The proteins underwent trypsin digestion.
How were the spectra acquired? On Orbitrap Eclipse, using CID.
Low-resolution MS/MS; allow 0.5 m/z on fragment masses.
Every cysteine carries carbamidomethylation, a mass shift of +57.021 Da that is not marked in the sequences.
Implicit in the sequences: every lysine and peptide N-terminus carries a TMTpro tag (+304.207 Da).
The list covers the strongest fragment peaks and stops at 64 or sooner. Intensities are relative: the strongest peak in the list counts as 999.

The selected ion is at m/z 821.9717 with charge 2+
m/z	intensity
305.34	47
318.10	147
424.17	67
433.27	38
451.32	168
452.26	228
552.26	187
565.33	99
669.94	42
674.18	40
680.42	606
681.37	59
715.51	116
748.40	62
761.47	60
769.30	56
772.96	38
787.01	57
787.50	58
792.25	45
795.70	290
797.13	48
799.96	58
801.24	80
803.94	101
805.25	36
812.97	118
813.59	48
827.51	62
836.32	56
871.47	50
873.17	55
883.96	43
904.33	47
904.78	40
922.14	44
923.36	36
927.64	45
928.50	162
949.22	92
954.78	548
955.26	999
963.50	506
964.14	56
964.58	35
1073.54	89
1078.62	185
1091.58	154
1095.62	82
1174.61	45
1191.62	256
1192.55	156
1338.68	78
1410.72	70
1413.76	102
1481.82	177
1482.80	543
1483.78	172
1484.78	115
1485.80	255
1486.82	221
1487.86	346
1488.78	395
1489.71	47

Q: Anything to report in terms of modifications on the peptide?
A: No reportable modification.

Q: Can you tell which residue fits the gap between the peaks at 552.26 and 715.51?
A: The gap comes to 163.25. The residue that fits is tyrosine (Y), residue mass 163.06.

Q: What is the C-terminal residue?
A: K = lysine.

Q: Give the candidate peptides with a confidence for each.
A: FLDFTYTK [99%]

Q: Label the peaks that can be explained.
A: a1+ 424.17, y1-H2O+ 433.27, y1+ 451.32, b1+ 452.26, y2+ 552.26, b2+ 565.33, b3+ 680.42, b3+ 13C 681.37, y3+ 715.51, parent-H2O++ 812.97, b4+ 827.51, b5+ 928.50, y5+ 963.50, b6-H2O+ 1073.54, y6+ 1078.62, b6+ 1091.58, y7+ 1191.62

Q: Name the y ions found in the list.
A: y1, y2, y3, y5, y6 and y7.

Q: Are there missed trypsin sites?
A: The peptide contains none.

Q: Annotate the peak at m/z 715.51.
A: The identity of the m/z 715.51 peak is y3+: the last 3 residues (YTK), charge 1+.